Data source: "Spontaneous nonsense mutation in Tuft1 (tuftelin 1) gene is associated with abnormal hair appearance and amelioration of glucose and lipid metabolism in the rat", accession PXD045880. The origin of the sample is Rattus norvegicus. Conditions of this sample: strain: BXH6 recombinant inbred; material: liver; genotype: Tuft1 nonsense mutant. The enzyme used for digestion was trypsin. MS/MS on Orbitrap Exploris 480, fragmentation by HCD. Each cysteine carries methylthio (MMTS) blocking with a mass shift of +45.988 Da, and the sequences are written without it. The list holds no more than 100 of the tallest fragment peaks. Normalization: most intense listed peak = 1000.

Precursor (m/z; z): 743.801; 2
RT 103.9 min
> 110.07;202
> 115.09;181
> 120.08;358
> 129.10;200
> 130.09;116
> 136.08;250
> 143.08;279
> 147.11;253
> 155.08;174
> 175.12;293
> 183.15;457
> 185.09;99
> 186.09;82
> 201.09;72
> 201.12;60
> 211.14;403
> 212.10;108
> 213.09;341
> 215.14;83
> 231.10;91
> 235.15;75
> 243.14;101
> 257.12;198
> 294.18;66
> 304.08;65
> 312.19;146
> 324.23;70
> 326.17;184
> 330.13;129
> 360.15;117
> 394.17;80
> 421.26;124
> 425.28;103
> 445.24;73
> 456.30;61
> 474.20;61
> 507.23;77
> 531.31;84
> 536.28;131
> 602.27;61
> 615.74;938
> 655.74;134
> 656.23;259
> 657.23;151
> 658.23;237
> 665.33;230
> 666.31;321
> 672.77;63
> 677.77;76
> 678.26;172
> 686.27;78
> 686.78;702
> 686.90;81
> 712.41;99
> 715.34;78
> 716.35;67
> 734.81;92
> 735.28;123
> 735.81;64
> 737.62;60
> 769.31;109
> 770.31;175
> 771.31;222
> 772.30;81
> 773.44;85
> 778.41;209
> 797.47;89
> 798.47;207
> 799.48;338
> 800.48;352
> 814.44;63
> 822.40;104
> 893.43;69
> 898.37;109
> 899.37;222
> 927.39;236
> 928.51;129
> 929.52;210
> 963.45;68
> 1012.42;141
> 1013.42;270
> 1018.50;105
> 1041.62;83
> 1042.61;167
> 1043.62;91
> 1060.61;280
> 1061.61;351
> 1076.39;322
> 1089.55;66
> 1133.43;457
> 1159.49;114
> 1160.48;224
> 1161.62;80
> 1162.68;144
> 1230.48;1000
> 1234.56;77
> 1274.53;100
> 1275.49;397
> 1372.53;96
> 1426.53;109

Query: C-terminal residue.
R, that is, arginine.

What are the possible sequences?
{"AANPGCCLEDFVR": 0.99}

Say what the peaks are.
- 115.09: a2
- 120.08: immonium F
- 143.08: b2
- 175.12: y1
- 257.12: b3
- 304.08: int PGC
- 394.17: b5-NH3
- 421.26: y3
- 536.28: y4
- 615.74: y10++
- 665.33: y5
- 672.77: y11++
- 778.41: y6
- 1133.43: y9
- 1230.48: y10

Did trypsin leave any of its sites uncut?
No missed sites.